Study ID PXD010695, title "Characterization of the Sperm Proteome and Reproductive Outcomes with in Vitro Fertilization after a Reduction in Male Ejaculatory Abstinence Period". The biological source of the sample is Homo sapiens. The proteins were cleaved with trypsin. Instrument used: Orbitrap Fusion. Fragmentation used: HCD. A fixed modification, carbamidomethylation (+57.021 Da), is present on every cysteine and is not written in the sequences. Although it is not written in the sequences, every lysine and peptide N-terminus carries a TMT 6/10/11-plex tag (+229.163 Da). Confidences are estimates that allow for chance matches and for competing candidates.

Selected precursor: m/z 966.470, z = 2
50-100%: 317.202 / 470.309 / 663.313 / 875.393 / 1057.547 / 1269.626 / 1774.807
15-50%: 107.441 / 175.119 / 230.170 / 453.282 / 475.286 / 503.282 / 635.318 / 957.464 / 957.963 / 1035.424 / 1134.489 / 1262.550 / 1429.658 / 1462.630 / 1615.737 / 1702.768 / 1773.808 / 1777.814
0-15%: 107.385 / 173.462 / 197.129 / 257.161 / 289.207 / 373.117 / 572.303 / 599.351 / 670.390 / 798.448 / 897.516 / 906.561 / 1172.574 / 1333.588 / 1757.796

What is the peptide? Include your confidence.
SWCPDCVQAEPVVR
P(correct): 99%

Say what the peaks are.
175.119 y(1), 197.129 internal PV, 230.170 cleaved tag, 257.161 y(2)-NH3, 289.207 a(1), 317.202 b(1), 373.117 internal CPD, 453.282 y(4)-NH3, 470.309 y(4), 475.286 a(2), 503.282 b(2), 599.351 y(5), 635.318 y(11)(2+), 663.313 b(3), 670.390 y(6), 798.448 y(7), 875.393 b(5), 897.516 y(8), 957.464 parent-H2O(2+), 957.963 parent-NH3(2+), 1035.424 b(6), 1057.547 y(9), 1134.489 b(7), 1172.574 y(10), 1262.550 b(8), 1269.626 y(11), 1333.588 b(9), 1429.658 y(12), 1462.630 b(10), 1615.737 y(13)

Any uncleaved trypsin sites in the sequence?
There are none.

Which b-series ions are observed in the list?
b1, b2, b3, b5, b6, b7, b8, b9 and b10.